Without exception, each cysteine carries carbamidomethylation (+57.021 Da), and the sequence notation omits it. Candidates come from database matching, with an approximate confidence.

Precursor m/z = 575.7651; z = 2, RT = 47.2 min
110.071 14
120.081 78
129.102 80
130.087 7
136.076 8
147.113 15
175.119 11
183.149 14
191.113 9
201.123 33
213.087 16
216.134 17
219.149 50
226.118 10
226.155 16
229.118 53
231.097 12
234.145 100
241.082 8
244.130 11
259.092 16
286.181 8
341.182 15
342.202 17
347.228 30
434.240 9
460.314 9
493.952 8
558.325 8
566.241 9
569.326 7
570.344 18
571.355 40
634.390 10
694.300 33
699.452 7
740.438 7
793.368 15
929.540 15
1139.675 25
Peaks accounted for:
y1: 175.119
y4: 566.241
y6: 694.300
y7: 793.368
b2: 259.092
b2-H2O: 241.082
a2: 231.097
Possible identities: {"EEVVGAEMMR": 0.90}
Mods: none | Mass error: -0.2 ppm | Bond coverage: 5 of 9 | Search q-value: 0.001 | Order not fixed by the main ion series: G5-A6, E7-M9

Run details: The sample was digested using trypsin. Run on Q Exactive HF, fragmented with HCD.